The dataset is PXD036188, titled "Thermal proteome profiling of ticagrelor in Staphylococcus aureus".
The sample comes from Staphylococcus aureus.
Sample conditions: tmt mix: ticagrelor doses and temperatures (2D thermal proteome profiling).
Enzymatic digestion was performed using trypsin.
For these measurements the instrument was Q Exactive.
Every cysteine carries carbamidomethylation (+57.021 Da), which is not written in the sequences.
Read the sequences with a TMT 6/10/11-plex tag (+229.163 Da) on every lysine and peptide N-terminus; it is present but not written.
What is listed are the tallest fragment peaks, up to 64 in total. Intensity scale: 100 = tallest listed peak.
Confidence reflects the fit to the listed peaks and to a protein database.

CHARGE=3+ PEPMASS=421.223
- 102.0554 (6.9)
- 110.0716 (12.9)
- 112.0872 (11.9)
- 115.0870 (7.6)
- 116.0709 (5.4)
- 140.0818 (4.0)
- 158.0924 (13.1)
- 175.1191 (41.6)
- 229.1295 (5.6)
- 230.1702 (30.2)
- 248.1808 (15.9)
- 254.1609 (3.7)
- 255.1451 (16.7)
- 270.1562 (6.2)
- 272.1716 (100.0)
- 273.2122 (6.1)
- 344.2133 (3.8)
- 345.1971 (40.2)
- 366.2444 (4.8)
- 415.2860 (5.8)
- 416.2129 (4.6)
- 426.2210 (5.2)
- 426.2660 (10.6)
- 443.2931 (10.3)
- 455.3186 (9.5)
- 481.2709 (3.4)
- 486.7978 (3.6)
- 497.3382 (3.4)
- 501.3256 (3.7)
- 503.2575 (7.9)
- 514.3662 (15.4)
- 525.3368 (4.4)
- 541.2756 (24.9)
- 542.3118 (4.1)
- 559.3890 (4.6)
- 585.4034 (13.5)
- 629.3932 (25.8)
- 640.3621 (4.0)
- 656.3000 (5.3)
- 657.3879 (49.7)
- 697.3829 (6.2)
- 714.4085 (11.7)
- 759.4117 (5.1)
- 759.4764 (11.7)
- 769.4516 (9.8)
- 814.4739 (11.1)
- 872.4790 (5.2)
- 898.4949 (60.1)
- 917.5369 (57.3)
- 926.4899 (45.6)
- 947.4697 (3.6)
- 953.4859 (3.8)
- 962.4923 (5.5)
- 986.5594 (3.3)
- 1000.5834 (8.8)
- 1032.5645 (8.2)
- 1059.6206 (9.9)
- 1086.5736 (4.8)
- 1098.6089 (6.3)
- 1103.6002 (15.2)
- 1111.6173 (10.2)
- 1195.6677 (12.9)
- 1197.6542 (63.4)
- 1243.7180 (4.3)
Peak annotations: 175.1191 [y1] | 272.1716 [y2] | 443.2931 [b2] | 657.3879 [b4] | 714.4085 [b5] | 158.0924 [y1-NH3] | 254.1609 [y2-H2O] | 255.1451 [y2-NH3] | 541.2756 [y5-CH4SO] | 656.3000 [y6-CH4SO] | 426.2660 [b2-NH3] | 525.3368 [b3-NH3] | 640.3621 [b4-NH3] | 697.3829 [b5-NH3] | 926.4899 [b7-CH4SO] | 514.3662 [a3] | 629.3932 [a4] | 102.0554 [E immonium] | 112.0872 [R-NH3 immonium] | 230.1702 [tag ion]
First choice: GRVDGM(ox)EPR [firm]
Modified residues: oxidation on M6; Formula: C48[13C]4H89N16[15N]O17S; Calculated monoisotopic mass: 1260.6448 Da; Matched intensity: 47%; Bond coverage: 5 of 8; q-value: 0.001; Order taken from the database: G1-R2, V3-D4, M6-E7